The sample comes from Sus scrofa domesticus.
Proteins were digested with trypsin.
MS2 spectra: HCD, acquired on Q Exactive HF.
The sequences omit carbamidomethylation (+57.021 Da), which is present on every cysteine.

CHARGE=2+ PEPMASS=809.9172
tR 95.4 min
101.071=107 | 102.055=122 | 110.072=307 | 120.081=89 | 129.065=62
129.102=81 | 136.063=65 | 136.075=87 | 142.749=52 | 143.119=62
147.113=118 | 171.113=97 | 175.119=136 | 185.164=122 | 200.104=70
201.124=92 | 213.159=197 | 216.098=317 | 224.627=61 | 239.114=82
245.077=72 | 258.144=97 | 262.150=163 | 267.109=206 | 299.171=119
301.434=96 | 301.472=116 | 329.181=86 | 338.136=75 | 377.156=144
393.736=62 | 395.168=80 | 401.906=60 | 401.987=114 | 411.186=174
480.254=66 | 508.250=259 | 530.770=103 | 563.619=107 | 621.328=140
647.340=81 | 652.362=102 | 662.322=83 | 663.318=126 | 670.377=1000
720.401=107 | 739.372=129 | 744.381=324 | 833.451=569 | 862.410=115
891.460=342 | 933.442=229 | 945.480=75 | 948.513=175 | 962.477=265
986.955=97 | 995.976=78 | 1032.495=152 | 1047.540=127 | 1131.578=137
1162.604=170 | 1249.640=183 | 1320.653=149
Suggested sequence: VAQASSLAFPCAQLR
Est. probability: 90%
Chemical formula: C70H115N21O21S | Calculated monoisotopic mass: 1617.8297 Da | Precursor error: -6.1 ppm | Intensity explained: 22%
Peaks accounted for:
101.07,imm. Q
120.08,imm. F
143.12,a2
171.11,b2
175.12,y1
299.17,b3
647.34,y5
744.38,y6
891.46,y7
962.48,y8
1162.60,y10
1249.64,y11
1320.65,y12
Likely also present: HEQILVLDPPTDLK (2+), giving y1 147.11, b2 267.11, b3 395.17, b4 508.25, y6 670.38, b6 720.40, b8 948.51